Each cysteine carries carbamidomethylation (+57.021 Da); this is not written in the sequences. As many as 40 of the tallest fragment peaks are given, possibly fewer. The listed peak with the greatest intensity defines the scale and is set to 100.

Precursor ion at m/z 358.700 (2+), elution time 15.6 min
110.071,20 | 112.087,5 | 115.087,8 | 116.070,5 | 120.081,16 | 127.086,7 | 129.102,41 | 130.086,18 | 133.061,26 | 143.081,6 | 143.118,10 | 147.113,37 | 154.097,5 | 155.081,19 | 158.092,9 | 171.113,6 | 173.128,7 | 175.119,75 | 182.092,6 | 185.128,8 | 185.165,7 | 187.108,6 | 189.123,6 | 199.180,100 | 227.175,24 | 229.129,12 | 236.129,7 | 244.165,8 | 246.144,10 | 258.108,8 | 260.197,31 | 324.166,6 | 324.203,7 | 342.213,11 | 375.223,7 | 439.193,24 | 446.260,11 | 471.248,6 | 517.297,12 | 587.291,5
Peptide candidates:
1. QAAADLK (confidence 0.99)
Mods: none; Explained intensity: 31%; Precursor neutral mass: 715.385 Da; Specificity: one end was not made by the enzyme
Assigned peaks:
- 129.102: y1-H2O
- 147.113: y1
- 260.197: y2
- 439.193: b5-H2O
- 130.086: y1-NH3
- 517.297: y5
- 446.260: y4
- 258.108: internal-AAD
- 375.223: y3
- 182.092: b2-H2O
- 324.166: b4-H2O

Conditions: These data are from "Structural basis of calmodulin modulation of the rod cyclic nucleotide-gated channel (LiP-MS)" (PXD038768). organism=Bos taurus. Experimental condition: material: rod outer segment membranes. Cleaved with trypsin. Acquisition details: instrument Orbitrap Exploris 480, fragmentation HCD.